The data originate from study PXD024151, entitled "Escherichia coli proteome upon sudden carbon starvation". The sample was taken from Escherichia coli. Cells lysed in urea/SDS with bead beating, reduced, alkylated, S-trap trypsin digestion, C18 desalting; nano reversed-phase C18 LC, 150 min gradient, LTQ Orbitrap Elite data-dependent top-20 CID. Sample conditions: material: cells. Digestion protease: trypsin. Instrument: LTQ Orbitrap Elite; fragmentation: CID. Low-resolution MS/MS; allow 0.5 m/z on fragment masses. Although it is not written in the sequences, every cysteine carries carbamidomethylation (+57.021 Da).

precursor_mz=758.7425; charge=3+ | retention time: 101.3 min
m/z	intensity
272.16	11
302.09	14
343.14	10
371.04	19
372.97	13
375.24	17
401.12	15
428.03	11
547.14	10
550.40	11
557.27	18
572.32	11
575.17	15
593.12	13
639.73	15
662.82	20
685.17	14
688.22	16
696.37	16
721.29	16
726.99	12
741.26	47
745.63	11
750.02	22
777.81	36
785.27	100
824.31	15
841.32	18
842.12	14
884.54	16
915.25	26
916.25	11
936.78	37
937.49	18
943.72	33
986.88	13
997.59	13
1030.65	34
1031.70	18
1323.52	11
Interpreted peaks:
y5 572.32
y6++ 343.14
y13++ 662.82
y14++ 726.99
y15++ 777.81
y16++ 841.32
y17++ 915.25
y18++ 943.72
y19++ 986.88
y20++ 1030.65
b3 302.09
b6 593.12
b7 721.29
b5-H2O 428.03
b6-H2O 575.17
Proposed sequence: VDSSGFQTEPVAADGKLLIQAK
Confidence: 0.90
Modifications: none
Chemical formula: C100H164N26O34
Intensity explained: 36%
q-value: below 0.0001
Source protein: Outer membrane protein assembly factor BamB (bamB, P77774)
Neutral mass: 2273.206 Da
Order not fixed by the main ion series: V1-D2, P10-K16, L18-K22